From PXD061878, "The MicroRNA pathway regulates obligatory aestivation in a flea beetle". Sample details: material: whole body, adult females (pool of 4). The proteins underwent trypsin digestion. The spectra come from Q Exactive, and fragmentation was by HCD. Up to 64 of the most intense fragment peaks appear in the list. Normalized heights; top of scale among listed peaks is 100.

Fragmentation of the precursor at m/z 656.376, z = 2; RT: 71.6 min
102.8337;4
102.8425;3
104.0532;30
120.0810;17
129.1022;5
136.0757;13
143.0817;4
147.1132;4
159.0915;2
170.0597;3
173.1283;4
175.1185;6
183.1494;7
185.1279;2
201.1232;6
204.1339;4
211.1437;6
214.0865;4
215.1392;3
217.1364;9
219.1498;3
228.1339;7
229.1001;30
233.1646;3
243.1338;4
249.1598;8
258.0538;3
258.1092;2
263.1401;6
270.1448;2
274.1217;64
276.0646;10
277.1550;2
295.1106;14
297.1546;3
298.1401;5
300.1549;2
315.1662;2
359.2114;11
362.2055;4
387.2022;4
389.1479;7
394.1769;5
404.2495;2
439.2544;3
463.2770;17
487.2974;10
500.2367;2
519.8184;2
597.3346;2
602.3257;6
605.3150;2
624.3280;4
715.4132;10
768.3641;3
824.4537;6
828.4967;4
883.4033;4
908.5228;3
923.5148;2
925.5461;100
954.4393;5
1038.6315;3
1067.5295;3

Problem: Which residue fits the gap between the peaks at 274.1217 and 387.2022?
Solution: The two peaks differ by 113.0805; this matches leucine or isoleucine (L/I), residue mass 113.0841.

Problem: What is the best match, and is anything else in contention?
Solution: AAMIPLLDLAQR, 99%

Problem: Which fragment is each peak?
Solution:
* 104.0532 = imm. M
* 143.0817 = b2
* 175.1185 = y1
* 183.1494 = internal-IP-CO
* 185.1279 = internal-LA
* 211.1437 = internal-IP
* 274.1217 = b3
* 300.1549 = internal-DLA
* 359.2114 = a4
* 387.2022 = b4
* 439.2544 = internal-PLLD
* 463.2770 = y8²⁺
* 487.2974 = y4
* 519.8184 = y9²⁺
* 602.3257 = y5
* 715.4132 = y6
* 828.4967 = y7
* 908.5228 = y8-NH3
* 925.5461 = y8
* 1038.6315 = y9

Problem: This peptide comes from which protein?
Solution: NADH dehydrogenase [ubiquinone] flavoprotein 2, mitochondrial (PSYICH_LOCUS7637, A0A9P0CSK2), residues 71 to 82.

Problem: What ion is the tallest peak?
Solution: mz=925.5461; ion=y8; description=the last 8 residues (PLLDLAQR), charge 1+

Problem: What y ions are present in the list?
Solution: y1, y4, y5, y6, y7, y8 and y9.